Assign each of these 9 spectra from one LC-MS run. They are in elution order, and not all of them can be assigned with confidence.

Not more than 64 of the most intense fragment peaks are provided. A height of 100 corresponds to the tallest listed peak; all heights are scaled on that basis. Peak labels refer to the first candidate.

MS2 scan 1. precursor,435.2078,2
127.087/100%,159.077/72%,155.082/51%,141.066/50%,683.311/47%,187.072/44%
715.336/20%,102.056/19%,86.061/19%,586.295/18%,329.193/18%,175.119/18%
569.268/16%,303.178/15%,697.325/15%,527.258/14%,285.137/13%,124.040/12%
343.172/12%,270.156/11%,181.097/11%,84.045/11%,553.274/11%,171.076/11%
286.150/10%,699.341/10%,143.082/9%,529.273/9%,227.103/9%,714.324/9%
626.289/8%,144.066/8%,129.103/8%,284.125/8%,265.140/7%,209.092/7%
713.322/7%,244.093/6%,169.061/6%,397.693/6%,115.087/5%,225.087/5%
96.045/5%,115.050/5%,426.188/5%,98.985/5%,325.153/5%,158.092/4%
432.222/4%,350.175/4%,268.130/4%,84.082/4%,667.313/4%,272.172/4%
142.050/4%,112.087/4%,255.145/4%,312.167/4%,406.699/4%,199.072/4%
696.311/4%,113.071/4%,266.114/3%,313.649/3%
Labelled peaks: nothing assigned
Likeliest peptide: not identified

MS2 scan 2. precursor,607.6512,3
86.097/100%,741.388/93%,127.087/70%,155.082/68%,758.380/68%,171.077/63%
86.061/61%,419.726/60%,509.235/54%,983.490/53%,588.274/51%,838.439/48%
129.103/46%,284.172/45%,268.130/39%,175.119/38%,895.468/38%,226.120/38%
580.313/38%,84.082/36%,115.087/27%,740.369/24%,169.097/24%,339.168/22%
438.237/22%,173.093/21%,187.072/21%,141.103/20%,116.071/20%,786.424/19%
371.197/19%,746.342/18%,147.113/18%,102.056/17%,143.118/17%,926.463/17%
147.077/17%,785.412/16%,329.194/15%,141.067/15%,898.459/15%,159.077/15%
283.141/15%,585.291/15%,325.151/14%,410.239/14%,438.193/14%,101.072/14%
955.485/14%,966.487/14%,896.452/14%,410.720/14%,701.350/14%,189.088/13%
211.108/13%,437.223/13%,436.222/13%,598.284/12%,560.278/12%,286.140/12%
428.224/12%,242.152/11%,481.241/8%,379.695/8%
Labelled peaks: 175.119 is y1 | 741.388 is y7 | 371.197 is y7++ | 838.439 is y8 | 419.726 is y8++ | 895.468 is y9 | 966.487 is y10 | 588.274 is b6 | 701.350 is b7 | 758.380 is b8 | 379.695 is b8++ | 428.224 is b9++ | 926.463 is b10 | 983.490 is b11 | 740.369 is b8-H2O | 560.278 is a6 | 226.120 is internal GPA | 268.130 is internal GPP[Oxidation] | 283.141 is internal GPAG | 325.151 is internal GPP[Oxidation]G | 339.168 is internal AGPP[Oxidation] | 436.222 is internal PAGPP[Oxidation] | 86.097 is imm(L/I) | 102.056 is imm(E)
Likeliest peptide: RGSTGEIGPAGPP[Oxidation]GP[Oxidation]P[Oxidation]GLR
Match confidence: 0.35

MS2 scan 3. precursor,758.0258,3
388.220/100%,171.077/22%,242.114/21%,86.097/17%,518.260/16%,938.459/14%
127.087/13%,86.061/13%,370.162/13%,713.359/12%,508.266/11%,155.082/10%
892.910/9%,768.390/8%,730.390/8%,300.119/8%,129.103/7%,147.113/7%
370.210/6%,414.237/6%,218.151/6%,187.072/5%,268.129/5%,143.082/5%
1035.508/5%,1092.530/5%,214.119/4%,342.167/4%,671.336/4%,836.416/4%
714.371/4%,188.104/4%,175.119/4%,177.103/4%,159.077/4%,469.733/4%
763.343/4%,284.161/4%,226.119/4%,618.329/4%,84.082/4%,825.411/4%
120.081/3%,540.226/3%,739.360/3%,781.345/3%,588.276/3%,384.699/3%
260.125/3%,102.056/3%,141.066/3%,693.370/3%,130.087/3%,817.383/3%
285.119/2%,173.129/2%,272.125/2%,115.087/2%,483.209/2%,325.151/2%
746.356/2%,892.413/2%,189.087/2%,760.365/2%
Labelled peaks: 187.072 is b2 | 760.365 is b9 | 817.383 is b10 | 1035.508 is b12 | 1092.530 is b13 | 159.077 is a2 | 84.082 is imm(K-NH3) | 102.056 is imm(E) | 120.081 is imm(F)
Likeliest peptide: GEPGPPGPAGFAGPPGADGQPGAKGE
Match confidence: 0.30

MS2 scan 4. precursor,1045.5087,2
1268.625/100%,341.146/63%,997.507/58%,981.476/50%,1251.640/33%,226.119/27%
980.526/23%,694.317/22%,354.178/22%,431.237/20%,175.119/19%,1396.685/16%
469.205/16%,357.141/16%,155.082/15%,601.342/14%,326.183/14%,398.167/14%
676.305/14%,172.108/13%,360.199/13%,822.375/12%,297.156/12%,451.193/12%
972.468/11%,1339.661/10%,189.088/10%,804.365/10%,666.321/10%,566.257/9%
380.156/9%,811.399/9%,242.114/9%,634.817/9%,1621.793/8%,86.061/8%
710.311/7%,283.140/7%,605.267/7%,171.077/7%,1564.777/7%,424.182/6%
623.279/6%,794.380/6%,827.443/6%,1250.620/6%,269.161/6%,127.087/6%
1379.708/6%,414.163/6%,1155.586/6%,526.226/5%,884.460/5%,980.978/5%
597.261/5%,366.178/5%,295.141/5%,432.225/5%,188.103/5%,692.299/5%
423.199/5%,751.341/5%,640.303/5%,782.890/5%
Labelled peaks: 175.119 is y1 | 360.199 is y3 | 431.237 is y4 | 601.342 is y6 | 980.526 is y10 | 242.114 is b3
Likeliest peptide: GSPGSDGPAGAPGTPGPQGIAGQR picked at isotope +1
Match confidence: 0.80
Other contenders: GSPGSDGPAGAPGTPGPQ[Deamidated]GIAGQR (prob. 0.05)
The 1 Da shift has two readings: isotope or deamidation.

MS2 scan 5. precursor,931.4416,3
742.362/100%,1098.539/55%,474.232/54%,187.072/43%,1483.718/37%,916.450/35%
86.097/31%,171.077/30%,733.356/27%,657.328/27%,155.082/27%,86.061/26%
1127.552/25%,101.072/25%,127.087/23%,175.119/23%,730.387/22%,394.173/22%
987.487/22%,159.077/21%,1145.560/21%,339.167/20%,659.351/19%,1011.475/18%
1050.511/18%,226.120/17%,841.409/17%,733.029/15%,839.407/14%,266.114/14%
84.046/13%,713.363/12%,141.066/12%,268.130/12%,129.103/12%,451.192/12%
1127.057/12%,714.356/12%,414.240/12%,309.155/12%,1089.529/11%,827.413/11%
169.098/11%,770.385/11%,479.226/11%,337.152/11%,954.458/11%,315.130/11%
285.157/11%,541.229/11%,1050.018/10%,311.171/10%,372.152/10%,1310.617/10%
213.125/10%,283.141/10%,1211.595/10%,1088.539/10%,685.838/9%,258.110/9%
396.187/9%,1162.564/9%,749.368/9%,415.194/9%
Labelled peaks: 175.119 is y1 | 474.232 is y4 | 659.351 is y6 | 730.387 is y7 | 916.450 is y9 | 987.487 is y10 | 1088.539 is y11 | 1145.560 is y12 | 657.328 is y14++ | 685.838 is y15++ | 1483.718 is y16 | 742.362 is y16++ | 827.413 is y18++ | 1050.018 is y22++ | 1098.539 is y23++ | 1127.057 is y24++ | 1162.564 is y25++ | 187.072 is b2 | 315.130 is b3 | 372.152 is b4 | 713.363 is y7-NH3 | 1127.552 is y12-H2O | 733.356 is y16-H2O++ | 1089.529 is y23-H2O++ | 451.192 is b5-H2O | 159.077 is a2 | 127.087 is internal GP-CO | 155.082 is internal GP | 169.098 is internal PA | 171.077 is internal P[Oxidation]G | 226.120 is internal GPA | 258.110 is internal EQ | 268.130 is internal GPP[Oxidation] | 283.141 is internal QGP | 339.167 is internal AGPP[Oxidation] | 396.187 is internal P[Oxidation]GPAG | 84.046 is imm(E-H2O) | 86.097 is imm(L/I) | 101.072 is imm(Q) | 1050.511 is y22++ isotope
Likeliest peptide: GEQGPAGPP[Oxidation]GFQGLP[Oxidation]GPAGTAGEAGKP[Oxidation]GER
Match confidence: 0.35

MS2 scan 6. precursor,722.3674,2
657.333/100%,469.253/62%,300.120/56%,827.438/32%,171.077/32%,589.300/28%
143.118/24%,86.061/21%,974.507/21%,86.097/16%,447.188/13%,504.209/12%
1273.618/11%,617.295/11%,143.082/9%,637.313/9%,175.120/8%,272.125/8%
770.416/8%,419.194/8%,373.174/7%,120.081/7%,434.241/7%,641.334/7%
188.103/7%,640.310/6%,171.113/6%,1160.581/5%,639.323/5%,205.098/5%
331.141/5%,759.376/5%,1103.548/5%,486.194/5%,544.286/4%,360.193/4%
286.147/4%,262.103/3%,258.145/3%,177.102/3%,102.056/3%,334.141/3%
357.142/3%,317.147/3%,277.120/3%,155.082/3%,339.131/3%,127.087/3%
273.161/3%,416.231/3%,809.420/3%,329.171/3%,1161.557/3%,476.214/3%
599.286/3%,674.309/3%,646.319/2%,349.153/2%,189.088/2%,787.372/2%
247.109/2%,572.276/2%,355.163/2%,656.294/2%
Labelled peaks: 175.120 is y1 | 544.286 is y6 | 657.333 is y7 | 329.171 is y7++ | 770.416 is y8 | 827.438 is y9 | 974.507 is y10 | 1103.548 is y11 | 1160.581 is y12 | 1273.618 is y13 | 637.313 is y13++ | 171.113 is b2 | 617.295 is b6 | 674.309 is b7 | 640.310 is y7-NH3 | 572.276 is y12-NH3++ | 599.286 is b6-H2O | 143.118 is a2 | 589.300 is a6 | 646.319 is a7 | 143.082 is internal P[Oxidation]G-CO | 171.077 is internal P[Oxidation]G | 177.102 is internal FG-CO | 205.098 is internal FG | 277.120 is internal EF | 300.120 is internal P[Oxidation]GE | 334.141 is internal GEF | 355.163 is internal P[Oxidation]GP[Oxidation]A | 447.188 is internal P[Oxidation]GEF | 504.209 is internal P[Oxidation]GEFG | 86.097 is imm(L/I) | 102.056 is imm(E) | 120.081 is imm(F)
Likeliest peptide: GIP[Oxidation]GEFGLP[Oxidation]GP[Oxidation]AGAR
Match confidence: 0.35
Other contenders: GLP[Oxidation]GEFGLP[Oxidation]GP[Oxidation]AGAR (prob. 0.35)
Leucine and isoleucine cannot be told apart here.

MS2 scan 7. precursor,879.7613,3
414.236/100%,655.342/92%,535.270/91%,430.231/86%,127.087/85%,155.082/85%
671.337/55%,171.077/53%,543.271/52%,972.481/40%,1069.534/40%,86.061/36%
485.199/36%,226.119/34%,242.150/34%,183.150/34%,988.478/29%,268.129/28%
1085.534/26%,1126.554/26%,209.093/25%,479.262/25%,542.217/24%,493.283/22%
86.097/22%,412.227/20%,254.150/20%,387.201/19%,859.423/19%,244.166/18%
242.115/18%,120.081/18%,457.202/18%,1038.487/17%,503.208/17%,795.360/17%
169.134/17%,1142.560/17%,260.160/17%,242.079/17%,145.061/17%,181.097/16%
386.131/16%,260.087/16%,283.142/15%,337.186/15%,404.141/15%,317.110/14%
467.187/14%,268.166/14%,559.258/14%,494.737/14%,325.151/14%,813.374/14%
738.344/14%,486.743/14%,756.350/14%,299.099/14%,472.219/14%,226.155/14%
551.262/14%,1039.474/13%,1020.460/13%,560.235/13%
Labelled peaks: nothing assigned
Likeliest peptide: unknown

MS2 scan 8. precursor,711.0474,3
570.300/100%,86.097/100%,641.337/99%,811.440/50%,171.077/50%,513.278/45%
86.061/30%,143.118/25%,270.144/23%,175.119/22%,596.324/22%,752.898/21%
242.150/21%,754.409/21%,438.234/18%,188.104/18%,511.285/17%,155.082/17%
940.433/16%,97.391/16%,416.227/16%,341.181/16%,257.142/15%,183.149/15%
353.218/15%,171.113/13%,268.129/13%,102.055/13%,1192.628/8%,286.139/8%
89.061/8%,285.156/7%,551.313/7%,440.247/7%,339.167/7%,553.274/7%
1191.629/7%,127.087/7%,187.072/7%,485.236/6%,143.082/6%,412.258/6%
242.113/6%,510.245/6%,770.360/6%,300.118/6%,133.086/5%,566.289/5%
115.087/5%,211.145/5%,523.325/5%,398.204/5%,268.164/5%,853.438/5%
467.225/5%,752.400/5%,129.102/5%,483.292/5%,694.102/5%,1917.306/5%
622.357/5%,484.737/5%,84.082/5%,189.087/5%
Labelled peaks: 175.119 is y1 | 416.227 is y4 | 513.278 is y5 | 257.142 is y5++ | 570.300 is y6 | 641.337 is y7 | 596.324 is y13++ | 171.113 is b2 | 341.181 is b4 | 440.247 is b5 | 511.285 is b6 | 754.409 is b9 | 811.440 is b10 | 553.274 is y6-NH3 | 143.118 is a2 | 412.258 is a5 | 483.292 is a6 | 127.087 is internal GP-CO | 143.082 is internal P[Oxidation]G-CO | 155.082 is internal GP | 171.077 is internal P[Oxidation]G | 183.149 is internal PL-CO | 187.072 is internal GE | 211.145 is internal PL | 242.113 is internal P[Oxidation]GA | 242.150 is internal GIA | 268.129 is internal P[Oxidation]GP | 268.164 is internal GPL | 270.144 is internal P[Oxidation]GV | 285.156 is internal GVAG | 286.139 is internal VGE | 300.118 is internal GEP[Oxidation] | 339.167 is internal AGPP[Oxidation] | 398.204 is internal P[Oxidation]GVAG | 438.234 is internal P[Oxidation]GPLG | 485.236 is internal P[Oxidation]GVAGS | 86.097 is imm(L/I) | 102.055 is imm(E)
Likeliest peptide: GLP[Oxidation]GVAGSVGEP[Oxidation]GPLGIAGPP[Oxidation]GAR
Match confidence: 0.65

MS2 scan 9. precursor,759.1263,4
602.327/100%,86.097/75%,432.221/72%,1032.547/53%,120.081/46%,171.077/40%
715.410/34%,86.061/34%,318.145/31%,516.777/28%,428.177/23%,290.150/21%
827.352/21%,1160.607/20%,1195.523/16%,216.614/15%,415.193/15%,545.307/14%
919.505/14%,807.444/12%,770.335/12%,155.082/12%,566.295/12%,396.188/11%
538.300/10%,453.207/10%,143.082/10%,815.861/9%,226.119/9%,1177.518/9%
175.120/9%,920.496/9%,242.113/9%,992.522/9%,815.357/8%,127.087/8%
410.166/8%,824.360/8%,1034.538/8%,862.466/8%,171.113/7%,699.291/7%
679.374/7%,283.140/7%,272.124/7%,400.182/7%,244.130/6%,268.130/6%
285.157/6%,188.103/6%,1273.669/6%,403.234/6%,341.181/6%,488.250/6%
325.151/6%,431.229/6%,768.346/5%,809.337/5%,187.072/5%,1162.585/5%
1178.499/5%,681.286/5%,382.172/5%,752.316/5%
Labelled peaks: 175.120 is y1 | 432.221 is y4 | 216.614 is y4++ | 545.307 is y5 | 602.327 is y6 | 715.410 is y7 | 919.505 is y9 | 1032.547 is y10 | 516.777 is y10++ | 1160.607 is y12 | 155.082 is b2 | 242.113 is b3 | 428.177 is b5 | 699.291 is b8 | 770.335 is b9 | 827.352 is b10 | 1195.523 is b14 | 415.193 is y4-NH3 | 410.166 is b5-H2O | 681.286 is b8-H2O | 752.316 is b9-H2O | 809.337 is b10-H2O | 1177.518 is b14-H2O | 127.087 is a2 | 400.182 is a5 | 143.082 is internal P[Oxidation]G-CO | 171.077 is internal P[Oxidation]G | 171.113 is internal GL | 187.072 is internal GE | 226.119 is internal PQ | 268.130 is internal GPP[Oxidation] | 272.124 is internal P[Oxidation]GT | 283.140 is internal GPQ | 318.145 is internal P[Oxidation]GF | 325.151 is internal GPP[Oxidation]G | 341.181 is internal GLP[Oxidation]G | 396.188 is internal P[Oxidation]GPQ | 431.229 is internal P[Oxidation]GFL | 453.207 is internal P[Oxidation]GPQG | 488.250 is internal P[Oxidation]GFLG | 566.295 is internal P[Oxidation]GPQGL | 86.097 is imm(L/I) | 120.081 is imm(F)
Likeliest peptide: GPSGEP[Oxidation]GTAGPP[Oxidation]GTP[Oxidation]GPQGLLGAP[Oxidation]GFLGLP[Oxidation]GSR
Match confidence: 0.65

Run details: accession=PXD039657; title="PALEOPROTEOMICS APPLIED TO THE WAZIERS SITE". Digestion: trypsin. Spectra were acquired on Q Exactive Plus.